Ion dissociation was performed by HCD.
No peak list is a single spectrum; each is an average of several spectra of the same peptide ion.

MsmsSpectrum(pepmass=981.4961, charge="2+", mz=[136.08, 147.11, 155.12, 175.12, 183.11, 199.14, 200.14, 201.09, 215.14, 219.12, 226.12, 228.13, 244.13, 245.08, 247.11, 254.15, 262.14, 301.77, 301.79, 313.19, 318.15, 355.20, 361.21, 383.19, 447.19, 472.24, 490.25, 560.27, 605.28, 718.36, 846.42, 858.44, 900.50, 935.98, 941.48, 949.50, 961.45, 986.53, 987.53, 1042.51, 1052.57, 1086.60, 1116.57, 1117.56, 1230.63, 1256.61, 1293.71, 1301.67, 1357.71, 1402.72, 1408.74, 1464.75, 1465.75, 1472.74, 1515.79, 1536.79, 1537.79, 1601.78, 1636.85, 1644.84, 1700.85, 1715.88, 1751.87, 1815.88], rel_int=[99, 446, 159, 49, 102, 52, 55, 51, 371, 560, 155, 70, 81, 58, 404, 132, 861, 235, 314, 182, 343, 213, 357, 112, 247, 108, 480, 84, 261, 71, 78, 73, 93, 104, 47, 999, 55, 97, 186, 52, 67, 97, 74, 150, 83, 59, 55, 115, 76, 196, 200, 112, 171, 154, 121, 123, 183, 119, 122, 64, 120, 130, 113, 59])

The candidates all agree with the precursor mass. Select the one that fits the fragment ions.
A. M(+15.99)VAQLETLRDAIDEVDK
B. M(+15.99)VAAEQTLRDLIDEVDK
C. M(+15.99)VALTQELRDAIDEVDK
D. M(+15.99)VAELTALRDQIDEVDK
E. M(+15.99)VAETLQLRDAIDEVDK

Option D: M(+15.99)VAELTALRDQIDEVDK. Matches among the b and y ions: 16 for A, 16 for B, 16 for C, 25 for D and 19 for E.

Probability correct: 99%
Annotation: y1 147.11; b2-CH4SO 183.11; internal AE 201.09; internal LT 215.14; a2 219.12; y2-H2O 244.13; internal DE 245.08; b2 247.11; b3-CH4SO 254.15; y2 262.14; b3 318.15; y3 361.21; b4-CH4SO 383.19; b4 447.19; y4-H2O 472.24; y4 490.25; b5 560.27; y5 605.28; y6 718.36; y7 846.42; y15^2 858.44; p-CH4SO^2 949.50; y8 961.45; b10-CH4SO 1052.57; b10 1116.57; y10 1230.63; b12-CH4SO 1293.71; y11 1301.67; b12 1357.71; y12 1402.72; b13-CH4SO 1408.74; b13 1472.74; y13 1515.79; b14-CH4SO 1537.79; b14 1601.78; b15-CH4SO 1636.85; y14 1644.84; b15 1700.85; y15 1715.88; b16-CH4SO 1751.87; b16 1815.88